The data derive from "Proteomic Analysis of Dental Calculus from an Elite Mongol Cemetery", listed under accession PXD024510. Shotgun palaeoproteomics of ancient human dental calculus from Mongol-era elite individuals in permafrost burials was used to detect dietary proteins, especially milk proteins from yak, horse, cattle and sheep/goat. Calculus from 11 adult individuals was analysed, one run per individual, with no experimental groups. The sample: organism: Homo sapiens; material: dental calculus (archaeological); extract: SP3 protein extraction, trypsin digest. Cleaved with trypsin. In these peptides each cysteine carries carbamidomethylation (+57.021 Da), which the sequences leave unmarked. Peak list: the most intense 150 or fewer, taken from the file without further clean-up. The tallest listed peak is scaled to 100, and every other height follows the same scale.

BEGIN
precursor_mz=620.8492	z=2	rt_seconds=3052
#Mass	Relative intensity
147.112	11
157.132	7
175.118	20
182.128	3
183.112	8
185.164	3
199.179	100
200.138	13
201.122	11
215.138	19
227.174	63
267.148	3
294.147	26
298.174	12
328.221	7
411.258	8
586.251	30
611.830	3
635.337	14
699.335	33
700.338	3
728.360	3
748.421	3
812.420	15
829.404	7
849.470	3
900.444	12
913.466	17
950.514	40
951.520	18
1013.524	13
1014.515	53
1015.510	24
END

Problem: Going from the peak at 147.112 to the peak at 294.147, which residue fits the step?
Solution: The two peaks differ by 147.035; this matches methionine (M) with oxidation, residue mass 147.035.

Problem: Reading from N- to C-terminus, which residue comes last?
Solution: Lysine, i.e. K.

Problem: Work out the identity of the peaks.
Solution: 147.112 is y1, 294.147 is y2, 586.251 is y4, 699.335 is y5, 812.420 is y6, 913.466 is y7, 1014.515 is y8, 227.174 is b2, 328.221 is b3, 635.337 is y5-CH4SO, 748.421 is y6-CH4SO, 849.470 is y7-CH4SO, 950.514 is y8-CH4SO, 411.258 is b4-H2O, 199.179 is a2, 215.138 is internal LT, 700.338 is y5 isotope, 951.520 is y8-CH4SO isotope, 1015.510 is y8 isotope

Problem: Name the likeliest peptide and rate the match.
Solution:
* ILTTLIYEM(ox)K, probability 99%

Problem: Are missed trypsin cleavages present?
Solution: No missed cleavages.

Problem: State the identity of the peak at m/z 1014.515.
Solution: m/z 1014.515: y8, the last 8 residues (TTLIYEMK), charge 1+.

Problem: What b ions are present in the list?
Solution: b2 and b3.